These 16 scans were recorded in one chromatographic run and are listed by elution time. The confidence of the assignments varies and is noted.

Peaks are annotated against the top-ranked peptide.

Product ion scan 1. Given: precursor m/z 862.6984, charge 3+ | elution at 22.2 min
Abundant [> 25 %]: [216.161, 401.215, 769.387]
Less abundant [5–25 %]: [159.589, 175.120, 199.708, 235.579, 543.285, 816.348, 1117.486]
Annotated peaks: 175.120 (y(1)); 401.215 (y(3)); 543.285 (y(5)); 769.387 (y(7)); 816.348 (b(7))
Suggested sequence: EREQGSEQEEQDEQDPEAAPER (0.60)

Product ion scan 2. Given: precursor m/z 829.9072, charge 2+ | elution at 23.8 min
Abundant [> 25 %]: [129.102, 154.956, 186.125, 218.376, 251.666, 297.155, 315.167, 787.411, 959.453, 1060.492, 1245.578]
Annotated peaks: 186.125 (b(2)); 297.155 (b(3)-H2O); 315.167 (b(3)); 787.411 (y(7)); 959.453 (y(9)); 1060.492 (y(10)); 1245.578 (y(12))
Suggested sequence: GKEVNATGDEAINNAR (0.90)
Mods: none
Elemental formula: C66H111N23O27
Intensity explained: 63%
Bonds covered: 6 of 15
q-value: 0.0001

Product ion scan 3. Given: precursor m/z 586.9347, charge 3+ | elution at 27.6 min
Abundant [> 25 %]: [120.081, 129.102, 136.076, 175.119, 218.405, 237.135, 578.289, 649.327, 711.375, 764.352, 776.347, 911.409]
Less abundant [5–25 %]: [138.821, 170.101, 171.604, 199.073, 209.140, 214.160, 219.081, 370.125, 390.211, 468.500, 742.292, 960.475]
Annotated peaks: 120.081 (immonium F); 175.119 (y(1)); 390.211 (y(3)); 578.289 (y(5)); 649.327 (y(6)); 764.352 (y(7)); 911.409 (y(8))
Suggested sequence: LPHHM(ox)ESFDASTQSR (0.90)
Mods: oxidation on M5
Elemental formula: C73H111N23O26S
Intensity explained: 37%
Bonds covered: 6 of 14
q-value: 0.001

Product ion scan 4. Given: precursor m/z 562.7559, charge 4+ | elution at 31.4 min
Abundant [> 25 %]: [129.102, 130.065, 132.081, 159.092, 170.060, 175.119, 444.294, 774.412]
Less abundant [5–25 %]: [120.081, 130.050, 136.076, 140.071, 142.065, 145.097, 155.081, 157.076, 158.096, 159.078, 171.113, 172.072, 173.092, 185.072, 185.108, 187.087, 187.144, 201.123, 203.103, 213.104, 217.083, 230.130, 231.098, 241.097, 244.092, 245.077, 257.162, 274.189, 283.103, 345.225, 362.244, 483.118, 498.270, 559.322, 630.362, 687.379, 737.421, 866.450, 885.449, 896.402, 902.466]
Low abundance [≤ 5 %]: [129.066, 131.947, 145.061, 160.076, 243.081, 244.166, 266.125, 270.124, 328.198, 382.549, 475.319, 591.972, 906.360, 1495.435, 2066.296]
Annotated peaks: 159.092 (immonium W); 175.119 (y(1)); 230.130 (a(2)); 244.092 (int. GAD); 257.162 (y(2)-NH3); 274.189 (y(2)); 328.198 (y(3)-NH3); 345.225 (y(3)); 444.294 (y(4)); 559.322 (y(5)); 630.362 (y(6)); 687.379 (y(7)); 774.412 (y(8)); 885.449 (y(9)-NH3); 902.466 (y(9))
Suggested sequence: WATEDSDRM(ox)THQSGADVAVR (0.90)
Mods: oxidation on M9
Elemental formula: C91H142N30O35S
Intensity explained: 38%
Bonds covered: 9 of 19
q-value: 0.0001

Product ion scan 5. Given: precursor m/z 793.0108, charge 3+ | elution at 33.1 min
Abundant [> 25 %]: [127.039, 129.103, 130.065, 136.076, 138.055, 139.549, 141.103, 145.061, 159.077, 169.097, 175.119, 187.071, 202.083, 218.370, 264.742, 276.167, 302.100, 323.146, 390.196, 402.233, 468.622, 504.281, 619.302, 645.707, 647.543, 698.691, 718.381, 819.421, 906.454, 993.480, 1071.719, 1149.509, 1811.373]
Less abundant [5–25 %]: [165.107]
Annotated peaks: 136.076 (immonium Y); 175.119 (y(1)); 276.167 (y(2)); 302.100 (int. GED); 323.146 (b(3)); 504.281 (y(4)); 619.302 (y(5)); 718.381 (y(6)); 819.421 (y(7)); 906.454 (y(8)); 993.480 (y(9))
Suggested sequence: GQHPNYGEDGEEASSTVDVETR (0.90)
Mods: none
Elemental formula: C96H145N29O42
Intensity explained: 42%
Bonds covered: 9 of 21
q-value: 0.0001

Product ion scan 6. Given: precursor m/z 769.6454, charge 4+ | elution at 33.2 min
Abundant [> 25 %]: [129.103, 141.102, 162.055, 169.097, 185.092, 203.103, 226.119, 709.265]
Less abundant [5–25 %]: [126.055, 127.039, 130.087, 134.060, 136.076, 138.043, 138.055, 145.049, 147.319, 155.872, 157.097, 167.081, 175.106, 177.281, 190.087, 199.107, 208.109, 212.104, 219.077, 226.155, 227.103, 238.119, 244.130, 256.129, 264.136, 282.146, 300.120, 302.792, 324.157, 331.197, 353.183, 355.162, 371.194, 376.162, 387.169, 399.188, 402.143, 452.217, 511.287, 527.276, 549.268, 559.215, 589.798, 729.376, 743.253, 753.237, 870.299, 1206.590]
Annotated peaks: 141.102 (a(2)); 157.097 (y(3)-H2O²⁺); 169.097 (b(2)); 185.092 (y(2)-H2O); 203.103 (y(2)); 238.119 (b(3)-H2O); 256.129 (b(3)); 264.136 (int. PSP-H2O); 282.146 (int. PSP); 300.120 (int. PSD); 324.157 (int. PPE); 331.197 (y(3)); 353.183 (b(4)); 355.162 (int. PEQ); 399.188 (int. PSDV); 452.217 (int. PPEQ); 511.287 (int. PPTSK); 549.268 (int. PPPEQ); 729.376 (y(7))
Suggested sequence: APSPPPEQPPTSKPQPPAPKSETPSDVKPS (0.60)

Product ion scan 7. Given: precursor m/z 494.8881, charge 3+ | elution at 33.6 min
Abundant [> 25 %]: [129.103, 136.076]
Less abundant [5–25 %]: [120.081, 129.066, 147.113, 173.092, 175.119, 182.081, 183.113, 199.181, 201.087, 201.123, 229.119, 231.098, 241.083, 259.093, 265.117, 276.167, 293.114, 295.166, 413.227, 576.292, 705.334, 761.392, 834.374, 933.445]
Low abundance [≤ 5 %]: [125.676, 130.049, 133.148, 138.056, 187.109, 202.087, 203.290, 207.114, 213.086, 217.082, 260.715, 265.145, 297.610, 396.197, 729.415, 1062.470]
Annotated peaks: 129.066 (b(2)); 136.076 (immonium Y); 175.119 (y(1)); 201.123 (int. EV-CO); 207.114 (y(3)²⁺); 229.119 (int. EV); 231.098 (int. EE-CO); 241.083 (int. EE-H2O); 259.093 (int. EE); 265.117 (int. YE-CO); 276.167 (y(2)); 293.114 (int. YE); 396.197 (y(3)-NH3); 413.227 (y(3)); 576.292 (y(4)); 705.334 (y(5)); 834.374 (y(6)); 933.445 (y(7))
Suggested sequence: GAYEEVEEYHTR (0.99)
Mods: none
Elemental formula: C64H91N17O24
Intensity explained: 58%
Bonds covered: 8 of 11
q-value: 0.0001

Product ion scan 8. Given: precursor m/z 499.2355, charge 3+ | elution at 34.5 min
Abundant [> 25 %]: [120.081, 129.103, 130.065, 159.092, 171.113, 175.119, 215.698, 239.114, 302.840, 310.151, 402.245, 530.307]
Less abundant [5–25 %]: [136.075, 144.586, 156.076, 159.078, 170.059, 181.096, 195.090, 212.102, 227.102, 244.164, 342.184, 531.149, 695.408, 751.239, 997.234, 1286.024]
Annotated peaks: 159.092 (immonium W); 175.119 (y(1)); 239.114 (b(2)); 310.151 (b(3)); 402.245 (y(3)); 530.307 (y(4))
Suggested sequence: THAPEDEWQVQR (0.90)
Mods: none
Elemental formula: C64H94N20O22
Intensity explained: 37%
Bonds covered: 5 of 11
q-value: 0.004

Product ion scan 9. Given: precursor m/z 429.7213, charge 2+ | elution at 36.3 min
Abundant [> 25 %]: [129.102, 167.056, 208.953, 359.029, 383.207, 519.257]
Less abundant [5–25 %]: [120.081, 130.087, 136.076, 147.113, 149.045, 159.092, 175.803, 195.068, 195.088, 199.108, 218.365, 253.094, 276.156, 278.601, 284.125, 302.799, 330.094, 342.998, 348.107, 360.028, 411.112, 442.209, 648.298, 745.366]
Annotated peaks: 129.102 (y(1)-H2O); 130.087 (y(1)-NH3); 147.113 (y(1)); 159.092 (immonium W); 276.156 (y(2)); 284.125 (int. PEG); 519.257 (y(4)); 648.298 (y(5))
Suggested sequence: LPEGWEK (0.99)
Mods: none
Elemental formula: C40H59N9O12
Intensity explained: 30%
Bonds covered: 4 of 6
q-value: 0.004

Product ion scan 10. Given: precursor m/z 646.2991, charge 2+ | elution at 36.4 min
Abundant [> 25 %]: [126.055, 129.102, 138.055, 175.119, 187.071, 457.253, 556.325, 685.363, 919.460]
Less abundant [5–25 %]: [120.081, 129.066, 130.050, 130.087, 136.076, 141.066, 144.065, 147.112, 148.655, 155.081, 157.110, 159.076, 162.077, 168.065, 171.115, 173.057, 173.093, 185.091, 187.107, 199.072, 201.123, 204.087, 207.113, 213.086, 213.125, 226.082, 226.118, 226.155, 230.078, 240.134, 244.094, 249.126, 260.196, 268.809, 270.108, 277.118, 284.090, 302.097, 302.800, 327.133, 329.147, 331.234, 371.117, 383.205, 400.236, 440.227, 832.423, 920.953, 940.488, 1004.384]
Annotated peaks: 120.081 (immonium F); 157.110 (y(1)-H2O); 159.076 (a(2)); 175.119 (y(1)); 187.071 (b(2)); 226.082 (b(3)-H2O); 226.118 (int. PGA); 244.094 (b(3)); 284.090 (int. DGE-H2O); 302.097 (int. DGE); 383.205 (y(4)-NH3); 400.236 (y(4)); 440.227 (y(5)-NH3); 457.253 (y(5)); 556.325 (y(6)); 685.363 (y(7)); 832.423 (y(8)); 919.460 (y(9))
Suggested sequence: ADGESFEVGPGAR (0.99)
Mods: none
Elemental formula: C54H82N16O21
Intensity explained: 38%
Bonds covered: 9 of 12
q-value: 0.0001

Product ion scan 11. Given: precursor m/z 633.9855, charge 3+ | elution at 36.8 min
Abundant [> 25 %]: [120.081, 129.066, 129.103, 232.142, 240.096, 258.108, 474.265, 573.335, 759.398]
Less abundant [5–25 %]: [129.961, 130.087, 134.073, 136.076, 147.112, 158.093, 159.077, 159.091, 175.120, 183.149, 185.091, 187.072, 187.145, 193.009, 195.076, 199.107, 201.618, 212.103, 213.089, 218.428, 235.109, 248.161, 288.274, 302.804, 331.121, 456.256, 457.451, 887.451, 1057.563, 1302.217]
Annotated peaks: 158.093 (y(1)-NH3); 175.120 (y(1)); 232.142 (y(2)); 240.096 (b(2)-H2O); 258.108 (b(2)); 456.256 (y(4)-H2O); 474.265 (y(4)); 573.335 (y(5)); 759.398 (y(7)); 887.451 (y(8)); 1057.563 (y(10))
Suggested sequence: EQADAAKEGLQGEVIEGR (0.90)
Mods: none
Elemental formula: C78H130N24O31
Intensity explained: 36%
Bonds covered: 8 of 17
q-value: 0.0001

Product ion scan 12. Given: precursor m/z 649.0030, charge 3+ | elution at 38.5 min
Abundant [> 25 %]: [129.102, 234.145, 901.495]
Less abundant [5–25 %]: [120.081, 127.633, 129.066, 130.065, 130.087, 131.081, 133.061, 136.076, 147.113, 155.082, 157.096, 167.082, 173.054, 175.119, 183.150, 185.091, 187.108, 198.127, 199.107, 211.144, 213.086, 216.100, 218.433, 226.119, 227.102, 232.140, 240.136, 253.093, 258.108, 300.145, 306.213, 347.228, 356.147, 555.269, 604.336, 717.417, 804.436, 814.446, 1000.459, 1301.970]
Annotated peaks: 129.102 (y(1)-H2O); 130.087 (y(1)-NH3); 147.113 (y(1)); 183.150 (a(2)); 211.144 (b(2)); 234.145 (y(2)); 240.136 (int. AAP); 347.228 (y(3)); 356.147 (int. PEE); 604.336 (y(5)); 717.417 (y(6)); 804.436 (y(7)); 901.495 (y(8))
Suggested sequence: IPEETM(ox)GKAAPSIEQISK (0.90)
Mods: oxidation on M6
Elemental formula: C83H141N21O30S
Intensity explained: 45%
Bonds covered: 8 of 17
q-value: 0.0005

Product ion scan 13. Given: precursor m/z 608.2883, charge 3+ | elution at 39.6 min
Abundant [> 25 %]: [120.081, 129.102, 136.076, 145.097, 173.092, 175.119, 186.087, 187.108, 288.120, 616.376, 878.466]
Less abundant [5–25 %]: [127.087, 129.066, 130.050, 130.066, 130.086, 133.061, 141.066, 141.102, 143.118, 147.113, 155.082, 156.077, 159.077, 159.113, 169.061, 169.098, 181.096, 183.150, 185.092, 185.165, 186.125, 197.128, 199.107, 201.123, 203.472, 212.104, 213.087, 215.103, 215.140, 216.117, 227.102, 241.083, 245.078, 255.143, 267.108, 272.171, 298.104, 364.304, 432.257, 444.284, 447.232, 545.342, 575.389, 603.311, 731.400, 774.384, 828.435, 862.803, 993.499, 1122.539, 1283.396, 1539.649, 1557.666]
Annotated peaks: 120.081 (immonium F); 129.102 (y(1)-H2O); 130.066 (y(2)-NH3²⁺); 130.086 (y(1)-NH3); 145.097 (a(2)); 147.113 (y(1)); 155.082 (b(2)-H2O); 173.092 (b(2)); 288.120 (b(3)); 432.257 (y(3)); 545.342 (y(4)); 616.376 (y(5)); 731.400 (y(6)); 878.466 (y(7)); 993.499 (y(8)); 1122.539 (y(9))
Suggested sequence: TADVGQEEDFDAIREK (0.99)
Mods: none
Elemental formula: C76H119N21O31
Intensity explained: 45%
Bonds covered: 10 of 15
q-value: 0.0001

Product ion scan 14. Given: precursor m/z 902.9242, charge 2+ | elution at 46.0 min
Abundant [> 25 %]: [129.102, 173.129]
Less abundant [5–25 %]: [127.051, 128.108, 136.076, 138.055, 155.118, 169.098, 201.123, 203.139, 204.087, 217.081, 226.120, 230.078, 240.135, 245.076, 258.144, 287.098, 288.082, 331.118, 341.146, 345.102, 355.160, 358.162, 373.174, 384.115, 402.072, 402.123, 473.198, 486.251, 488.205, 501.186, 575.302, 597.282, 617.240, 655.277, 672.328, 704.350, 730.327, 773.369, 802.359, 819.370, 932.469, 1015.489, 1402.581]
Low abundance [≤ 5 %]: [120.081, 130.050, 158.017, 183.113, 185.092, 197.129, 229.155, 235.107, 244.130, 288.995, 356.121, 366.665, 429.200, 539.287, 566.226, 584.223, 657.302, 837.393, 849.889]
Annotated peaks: 173.129 (a(2)); 183.113 (b(2)-H2O); 201.123 (b(2)); 203.139 (y(2)); 230.078 (int. GGD); 240.135 (b(3)-H2O); 258.144 (b(3)); 287.098 (int. GGGD); 288.082 (int. GDD); 345.102 (int. GGDD); 355.160 (int. DEK-H2O); 358.162 (int. LDE); 373.174 (int. DEK); 429.200 (y(4)-H2O); 486.251 (int. LDEK); 575.302 (y(5)); 584.223 (b(7)-H2O); 704.350 (y(6)); 802.359 (b(9)); 819.370 (y(7)); 849.889 (b(17)-NH3²⁺)
Suggested sequence: SIGGGDDVTALDEKDELA (0.90)
Mods: none
Elemental formula: C74H121N19O33
Intensity explained: 47%
Bonds covered: 7 of 17
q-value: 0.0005

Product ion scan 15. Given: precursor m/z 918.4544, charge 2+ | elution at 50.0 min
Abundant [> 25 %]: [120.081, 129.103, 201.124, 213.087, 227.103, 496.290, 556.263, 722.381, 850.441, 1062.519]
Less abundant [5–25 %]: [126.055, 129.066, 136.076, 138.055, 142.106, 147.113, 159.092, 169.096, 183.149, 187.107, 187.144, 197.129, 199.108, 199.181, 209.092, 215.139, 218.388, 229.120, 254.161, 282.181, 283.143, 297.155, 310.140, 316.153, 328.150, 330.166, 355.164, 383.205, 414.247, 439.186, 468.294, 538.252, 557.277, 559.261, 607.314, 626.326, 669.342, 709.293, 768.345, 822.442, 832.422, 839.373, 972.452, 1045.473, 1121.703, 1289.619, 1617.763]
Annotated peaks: 201.124 (y(2)-H2O); 254.161 (b(2)); 310.140 (int. PDP); 316.153 (y(3)-H2O); 328.150 (int. PET); 330.166 (int. TLD); 355.164 (int. PEQ); 383.205 (b(3)); 468.294 (a(4)); 496.290 (b(4)); 556.263 (int. PETLD); 669.342 (int. PETLDL); 722.381 (b(6)); 822.442 (a(7)); 832.422 (b(7)-H2O); 850.441 (b(7)); 1062.519 (b(9)); 1617.763 (b(14))
Suggested sequence: RPELPEQPDPETLDLS (0.85)
Mods: none
Elemental formula: C79H126N20O30
Intensity explained: 47%
Bonds covered: 7 of 15
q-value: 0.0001

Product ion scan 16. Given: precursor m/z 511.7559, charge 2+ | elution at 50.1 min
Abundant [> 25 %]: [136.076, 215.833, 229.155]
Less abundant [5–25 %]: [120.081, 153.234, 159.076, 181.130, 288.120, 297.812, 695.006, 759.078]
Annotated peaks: 136.076 (immonium Y); 159.076 (b(2)); 229.155 (y(2)); 288.120 (b(3))
Suggested sequence: TGEIETYPL (0.70)

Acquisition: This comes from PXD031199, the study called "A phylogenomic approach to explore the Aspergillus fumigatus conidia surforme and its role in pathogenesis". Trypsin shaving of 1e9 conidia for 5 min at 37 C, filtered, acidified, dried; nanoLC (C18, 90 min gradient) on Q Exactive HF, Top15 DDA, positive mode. Recorded for this sample: material: conidial surface peptides (trypsin shaving); medium: potato dextrose agar. The digestion used trypsin. Run on Q Exactive HF.